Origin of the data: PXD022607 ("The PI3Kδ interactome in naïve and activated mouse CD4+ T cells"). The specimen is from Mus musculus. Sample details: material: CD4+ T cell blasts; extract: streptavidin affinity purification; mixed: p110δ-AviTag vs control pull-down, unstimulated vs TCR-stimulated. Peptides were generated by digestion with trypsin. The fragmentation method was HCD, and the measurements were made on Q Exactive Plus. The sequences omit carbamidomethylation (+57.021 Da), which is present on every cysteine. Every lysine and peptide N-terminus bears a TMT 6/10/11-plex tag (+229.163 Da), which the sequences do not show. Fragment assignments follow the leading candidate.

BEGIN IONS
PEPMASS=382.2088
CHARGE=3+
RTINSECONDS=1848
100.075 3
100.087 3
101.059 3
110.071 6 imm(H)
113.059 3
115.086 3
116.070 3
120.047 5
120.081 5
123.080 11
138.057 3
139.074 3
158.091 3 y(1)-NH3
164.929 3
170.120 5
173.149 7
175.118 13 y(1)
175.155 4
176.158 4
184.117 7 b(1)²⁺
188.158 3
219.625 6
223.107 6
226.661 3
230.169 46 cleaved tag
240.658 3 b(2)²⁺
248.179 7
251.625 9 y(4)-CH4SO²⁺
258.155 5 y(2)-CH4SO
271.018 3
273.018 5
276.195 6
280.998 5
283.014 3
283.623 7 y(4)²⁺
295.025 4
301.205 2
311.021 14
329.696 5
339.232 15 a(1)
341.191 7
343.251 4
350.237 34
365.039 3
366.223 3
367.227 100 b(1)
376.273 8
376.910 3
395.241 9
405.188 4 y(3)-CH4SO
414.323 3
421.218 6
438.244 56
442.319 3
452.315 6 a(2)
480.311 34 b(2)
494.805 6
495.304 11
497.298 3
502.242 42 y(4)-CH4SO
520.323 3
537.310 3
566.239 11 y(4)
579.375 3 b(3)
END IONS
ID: HIVPM[Oxidation]M[Oxidation]R - 0.85
Mods: oxidation on M5 and oxidation on M6; Formula: C46[13C]4H86N13[15N]O12S2; Theoretical neutral mass: 1143.6096 Da; Error: -4.4 ppm; Backbone bonds with an ion: 4 of 6; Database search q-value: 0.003; Protein match: FRY like transcription coactivator (Fryl, F8VQ05); Precursor neutral mass: 1143.605 Da